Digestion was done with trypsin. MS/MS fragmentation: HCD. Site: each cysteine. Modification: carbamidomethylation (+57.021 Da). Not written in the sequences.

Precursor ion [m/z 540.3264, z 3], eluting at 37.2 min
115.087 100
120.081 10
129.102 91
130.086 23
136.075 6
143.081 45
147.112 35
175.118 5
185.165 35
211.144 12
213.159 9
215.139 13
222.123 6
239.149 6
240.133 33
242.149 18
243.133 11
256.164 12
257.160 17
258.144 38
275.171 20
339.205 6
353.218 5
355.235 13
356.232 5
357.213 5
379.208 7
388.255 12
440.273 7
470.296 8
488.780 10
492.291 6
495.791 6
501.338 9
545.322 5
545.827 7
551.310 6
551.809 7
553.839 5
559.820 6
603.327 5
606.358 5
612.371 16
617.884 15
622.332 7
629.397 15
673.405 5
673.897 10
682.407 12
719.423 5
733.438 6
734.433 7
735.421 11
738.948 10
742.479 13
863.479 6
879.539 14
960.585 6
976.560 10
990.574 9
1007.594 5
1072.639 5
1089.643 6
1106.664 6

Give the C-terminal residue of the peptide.
Lysine (K)

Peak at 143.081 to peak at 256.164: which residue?
Gap of 113.083 observed, consistent with residue mass 113.084 for leucine or isoleucine (L/I).

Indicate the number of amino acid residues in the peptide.
Residue count: 13.

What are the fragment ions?
y1 at 147.112; y2 at 275.171; y3 at 388.255; y4 at 501.338; y5 at 629.397; y6 at 742.479; y7 at 879.539; y7^2+ at 440.273; y8 at 1007.594; y9 at 1106.664; y9^2+ at 553.839; y10^2+ at 617.884; y11^2+ at 682.407; y12^2+ at 738.948; b1 at 143.081; b2 at 256.164; b5 at 612.371; b8 at 990.574; b8^2+ at 495.791; b9^2+ at 559.820; y1-H2O at 129.102; y1-NH3 at 130.086; y2-H2O at 257.160; y2-NH3 at 258.144; y9-NH3 at 1089.643; y9-NH3^2+ at 545.322; y11-H2O^2+ at 673.405; y11-NH3^2+ at 673.897; b9-NH3^2+ at 551.310; a1 at 115.087; a3 at 357.213; IE-CO internal at 215.139; IQ internal at 242.149; IE internal at 243.133; IQL internal at 355.235; QHI internal at 379.208; IEKV internal at 470.296; HIQL internal at 492.291; y9-NH3^2+ 13C at 545.827; b9-NH3^2+ 13C at 551.809

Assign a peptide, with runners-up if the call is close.
[Carbamyl]-VIEKVQHIQLLQK (prob. 99%)

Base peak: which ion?
The ion observed at m/z 115.087 is a1. It represents the first residue (V), charge 1+, minus CO.

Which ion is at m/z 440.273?
The identity of the m/z 440.273 peak is y7^2+: the last 7 residues (HIQLLQK), charge 2+.